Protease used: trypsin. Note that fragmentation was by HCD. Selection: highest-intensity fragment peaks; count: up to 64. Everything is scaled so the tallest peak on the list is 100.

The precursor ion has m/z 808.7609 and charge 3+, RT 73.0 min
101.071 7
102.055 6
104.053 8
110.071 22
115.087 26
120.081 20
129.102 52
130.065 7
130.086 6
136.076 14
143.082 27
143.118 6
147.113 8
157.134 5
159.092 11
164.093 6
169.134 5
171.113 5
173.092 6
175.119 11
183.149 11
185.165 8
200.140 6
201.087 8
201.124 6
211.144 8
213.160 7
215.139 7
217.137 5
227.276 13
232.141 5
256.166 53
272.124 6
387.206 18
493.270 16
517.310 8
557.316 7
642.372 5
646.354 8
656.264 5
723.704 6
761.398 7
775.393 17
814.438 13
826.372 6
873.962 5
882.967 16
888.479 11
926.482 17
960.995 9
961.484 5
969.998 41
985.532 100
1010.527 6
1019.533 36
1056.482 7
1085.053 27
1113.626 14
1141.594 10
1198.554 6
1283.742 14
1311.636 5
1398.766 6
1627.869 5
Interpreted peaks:
- 175.12: y1 +R
- 232.14: y2 +G
- 517.31: y5 +ALT
- 646.35: y6 +E
- 775.39: y7 +E
- 888.48: y8 +L
- 985.53: y9 +P
- 493.27: y9^2
- 1113.63: y10 +K
- 557.32: y10^2
- 1283.74: y12 +GL
- 642.37: y12^2
- 1398.77: y13 +D
- 1627.87: y15 +TQ
- 814.44: y15^2
- 882.97: y16^2 +H
- 926.48: y17^2 +S
- 970.00: y18^2 +S
- 1019.53: y19^2 +V
- 1085.05: y20^2 +M
- 723.70: y20^3
- 1141.59: y21^2 +L
- 761.40: y21^3
- 143.08: b1 +(+43.01)-V
- 256.17: b2 +L
- 387.21: b3 +M
- 1198.55: b11
- 1311.64: b12 +L
- 873.96: y16-18^2
- 961.00: y18-18^2
- 961.48: y18-17^2
- 1010.53: y19-18^2
- 115.09: a1
- 143.12: internal-GL-28
- 171.11: internal-GL
- 173.09: internal-EA-28
- 183.15: internal-PL-28
- 201.09: internal-EA
- 211.14: internal-PL
- 215.14: internal-LT
- 101.07: Q immonium
- 102.06: E immonium
- 104.05: M immonium
- 110.07: H immonium
Peptide candidates:
  (+43.01)-VLMVSSHTQDGLKPLEEALTGR (0.80)